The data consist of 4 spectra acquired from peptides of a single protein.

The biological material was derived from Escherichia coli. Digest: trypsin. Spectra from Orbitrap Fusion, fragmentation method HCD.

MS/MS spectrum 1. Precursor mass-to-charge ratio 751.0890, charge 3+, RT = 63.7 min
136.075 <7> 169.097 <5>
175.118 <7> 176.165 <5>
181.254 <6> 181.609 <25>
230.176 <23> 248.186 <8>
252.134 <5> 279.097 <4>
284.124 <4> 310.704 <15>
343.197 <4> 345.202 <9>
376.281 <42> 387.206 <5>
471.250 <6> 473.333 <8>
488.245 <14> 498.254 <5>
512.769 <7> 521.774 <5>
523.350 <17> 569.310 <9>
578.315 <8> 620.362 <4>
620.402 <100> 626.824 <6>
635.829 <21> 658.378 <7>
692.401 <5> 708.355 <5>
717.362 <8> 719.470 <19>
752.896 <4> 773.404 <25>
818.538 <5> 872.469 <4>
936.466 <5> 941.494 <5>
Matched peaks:
620.402 → y3
376.281 → y1
773.404 → b5
635.829 → b10²⁺
719.470 → y4
523.350 → y2
310.704 → y3²⁺
569.310 → b9-H2O²⁺
717.362 → b11²⁺
578.315 → b9²⁺
512.769 → b8-H2O²⁺
136.075 → immonium Y
658.378 → b4
626.824 → b10-H2O²⁺
471.250 → b7²⁺
169.097 → internal PA
818.538 → y5
941.494 → b7
521.774 → b8²⁺
708.355 → b11-H2O²⁺
387.206 → b5²⁺
284.124 → internal DPA
279.097 → internal DY
Proposed sequence: DQGK(+229.16)DPATLDYVVPFK(+229.16)
Probability correct: 99%

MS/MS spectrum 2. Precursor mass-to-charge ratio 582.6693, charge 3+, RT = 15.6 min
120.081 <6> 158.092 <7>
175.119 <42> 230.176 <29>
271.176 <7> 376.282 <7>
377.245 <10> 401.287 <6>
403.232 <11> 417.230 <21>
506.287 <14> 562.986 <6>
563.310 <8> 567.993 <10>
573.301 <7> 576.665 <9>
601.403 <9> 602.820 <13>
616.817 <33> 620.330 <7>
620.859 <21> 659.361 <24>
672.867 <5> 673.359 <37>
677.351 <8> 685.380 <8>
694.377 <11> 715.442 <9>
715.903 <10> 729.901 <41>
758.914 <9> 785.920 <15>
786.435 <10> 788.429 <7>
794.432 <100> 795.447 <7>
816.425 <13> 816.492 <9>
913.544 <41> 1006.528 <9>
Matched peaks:
175.119 → y1
729.901 → b11²⁺
913.544 → y8
673.359 → b10²⁺
616.817 → b9²⁺
620.859 → y11²⁺
417.230 → b5²⁺
506.287 → b2
816.425 → b5-NH3
377.245 → b1
786.435 → b12²⁺
576.665 → precursor-H2O³⁺
715.442 → y6
601.403 → y5
816.492 → y7
685.380 → y12²⁺
563.310 → b3
677.351 → b4
573.301 → b8²⁺
271.176 → y2-NH3
158.092 → y1-NH3
120.081 → immonium F
401.287 → y3
Proposed sequence: (+229.16)-FEGNRPTNSILLR
Probability correct: 99%

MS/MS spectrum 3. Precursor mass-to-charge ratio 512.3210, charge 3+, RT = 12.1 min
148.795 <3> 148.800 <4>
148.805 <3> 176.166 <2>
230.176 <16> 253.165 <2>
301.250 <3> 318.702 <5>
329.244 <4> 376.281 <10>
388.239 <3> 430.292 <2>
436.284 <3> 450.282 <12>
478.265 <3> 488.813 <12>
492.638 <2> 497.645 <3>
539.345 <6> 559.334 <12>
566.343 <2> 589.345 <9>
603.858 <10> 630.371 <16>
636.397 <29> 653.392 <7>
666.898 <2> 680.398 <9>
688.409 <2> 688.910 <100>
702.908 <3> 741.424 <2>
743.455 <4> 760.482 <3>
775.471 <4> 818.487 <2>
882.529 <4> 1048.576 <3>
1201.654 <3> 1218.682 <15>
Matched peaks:
636.397 → y3
630.371 → b4
450.282 → b6²⁺
488.813 → y6²⁺
559.334 → b3
376.281 → y1
603.858 → y8²⁺
539.345 → y2
318.702 → y3²⁺
329.244 → b1
743.455 → b5
882.529 → b6-NH3
775.471 → y4-NH3
301.250 → a1
388.239 → y4-NH3²⁺
430.292 → b2
Proposed sequence: (+229.16)-VTEALRPYK(+229.16)
Probability correct: 99%

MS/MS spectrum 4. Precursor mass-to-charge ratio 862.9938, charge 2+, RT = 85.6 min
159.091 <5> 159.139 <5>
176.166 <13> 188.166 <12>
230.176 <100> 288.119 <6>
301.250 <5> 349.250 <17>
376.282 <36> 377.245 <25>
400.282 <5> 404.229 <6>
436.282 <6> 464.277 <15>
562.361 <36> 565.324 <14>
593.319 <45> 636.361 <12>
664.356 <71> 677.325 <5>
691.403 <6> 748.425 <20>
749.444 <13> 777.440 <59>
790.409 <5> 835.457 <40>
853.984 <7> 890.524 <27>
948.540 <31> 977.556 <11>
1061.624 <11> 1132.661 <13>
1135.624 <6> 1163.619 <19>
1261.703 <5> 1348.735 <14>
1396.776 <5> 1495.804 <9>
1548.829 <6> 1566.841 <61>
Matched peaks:
664.356 → b4
777.440 → b5
593.319 → b3
835.457 → y5
376.282 → y1
562.361 → y2
948.540 → y6
890.524 → b6
377.245 → b1
748.425 → y4
1163.619 → b9
349.250 → a1
464.277 → b2
565.324 → a3
1348.735 → y10
749.444 → a5
1132.661 → y8
636.361 → a4
1061.624 → y7
977.556 → b7
853.984 → precursor-H2O²⁺
288.119 → internal SEA
1135.624 → a9
691.403 → y3
436.282 → a2
1261.703 → y9
159.091 → immonium W
Proposed sequence: (+229.16)-FSEAIISGEWK(+229.16)
Probability correct: 99%

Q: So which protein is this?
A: Glucose-6-phosphate isomerase (pgi, P0A6T2).

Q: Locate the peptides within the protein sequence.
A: FSEAIISGEWK (130-140), VTEALRPYK (165-173), DQGKDPATLDYVVPFK (446-461), FEGNRPTNSILLR (463-475).

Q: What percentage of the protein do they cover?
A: They cover 49 of 549 residues (9%).